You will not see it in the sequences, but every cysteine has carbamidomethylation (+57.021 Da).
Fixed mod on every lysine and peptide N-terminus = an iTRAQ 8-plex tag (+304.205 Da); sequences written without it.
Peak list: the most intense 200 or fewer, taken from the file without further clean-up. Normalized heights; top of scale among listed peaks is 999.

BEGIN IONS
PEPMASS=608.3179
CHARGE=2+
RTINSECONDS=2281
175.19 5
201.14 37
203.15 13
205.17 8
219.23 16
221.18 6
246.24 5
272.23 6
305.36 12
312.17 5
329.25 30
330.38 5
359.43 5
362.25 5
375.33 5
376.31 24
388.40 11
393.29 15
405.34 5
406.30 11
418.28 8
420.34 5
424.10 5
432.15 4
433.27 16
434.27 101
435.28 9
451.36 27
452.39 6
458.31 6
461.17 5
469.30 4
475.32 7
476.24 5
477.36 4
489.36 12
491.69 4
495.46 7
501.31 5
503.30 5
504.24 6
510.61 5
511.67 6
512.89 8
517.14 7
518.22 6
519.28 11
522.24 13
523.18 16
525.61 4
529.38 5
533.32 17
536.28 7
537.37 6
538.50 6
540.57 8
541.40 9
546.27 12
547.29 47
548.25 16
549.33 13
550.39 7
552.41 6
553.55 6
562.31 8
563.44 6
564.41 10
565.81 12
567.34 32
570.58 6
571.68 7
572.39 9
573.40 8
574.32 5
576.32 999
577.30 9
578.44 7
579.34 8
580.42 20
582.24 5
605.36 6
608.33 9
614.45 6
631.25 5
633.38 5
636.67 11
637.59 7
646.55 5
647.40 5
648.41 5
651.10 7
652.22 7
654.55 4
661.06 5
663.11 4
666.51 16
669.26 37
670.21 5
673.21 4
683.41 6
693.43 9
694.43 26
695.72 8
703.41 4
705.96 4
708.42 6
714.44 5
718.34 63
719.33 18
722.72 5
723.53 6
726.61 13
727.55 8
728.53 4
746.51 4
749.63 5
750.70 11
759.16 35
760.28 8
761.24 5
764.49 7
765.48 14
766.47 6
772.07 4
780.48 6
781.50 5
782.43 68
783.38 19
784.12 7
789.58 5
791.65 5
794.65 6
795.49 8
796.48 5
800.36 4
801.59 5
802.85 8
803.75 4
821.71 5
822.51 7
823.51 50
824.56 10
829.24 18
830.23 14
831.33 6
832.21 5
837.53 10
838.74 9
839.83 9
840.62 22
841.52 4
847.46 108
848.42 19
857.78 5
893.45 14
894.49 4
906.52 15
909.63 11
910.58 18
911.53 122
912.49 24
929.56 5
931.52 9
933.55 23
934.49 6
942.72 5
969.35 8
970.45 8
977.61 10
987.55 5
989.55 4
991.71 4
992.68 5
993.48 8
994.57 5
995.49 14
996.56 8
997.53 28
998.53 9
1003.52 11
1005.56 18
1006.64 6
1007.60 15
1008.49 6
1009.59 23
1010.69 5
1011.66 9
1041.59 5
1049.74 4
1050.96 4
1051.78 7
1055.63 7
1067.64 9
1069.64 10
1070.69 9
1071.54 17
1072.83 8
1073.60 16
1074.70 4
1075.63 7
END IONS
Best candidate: ELFEM(+15.99)AR (prob. 0.90)
Modifications: oxidation on M5
Formula: C46[13C]7H86N13[15N]O16S
Calculated monoisotopic mass: 1214.6272 Da
Error: -4.9 ppm
Matched intensity: 12%
Backbone bonds with an ion: 4 of 6
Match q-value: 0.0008
Neutral mass: 1214.621 Da
Order taken from the database: M5-R7
Peak identities:
669.26: y5
782.43: y6 +L
434.27: b1 +E
547.29: b2 +L
694.43: b3 +F
823.51: b4 +E
376.31: y3-NH3
435.28: b1 isotope
548.25: b2 isotope
670.21: y5 isotope
783.38: y6 isotope
824.56: b4 isotope

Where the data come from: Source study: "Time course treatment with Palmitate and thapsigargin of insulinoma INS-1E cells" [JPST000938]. Organism(s): Rattus rattus. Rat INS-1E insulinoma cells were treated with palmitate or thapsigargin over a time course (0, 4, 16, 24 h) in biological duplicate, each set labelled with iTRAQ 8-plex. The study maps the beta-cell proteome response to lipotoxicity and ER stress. Sample details: material: INS-1E insulinoma cells; strain: INS-1E. Proteins were proteolysed with trypsin. The measurements used LTQ Orbitrap Velos as the mass spectrometer and CID for fragmentation. Fragment masses are of low resolution, good to about 0.5 m/z.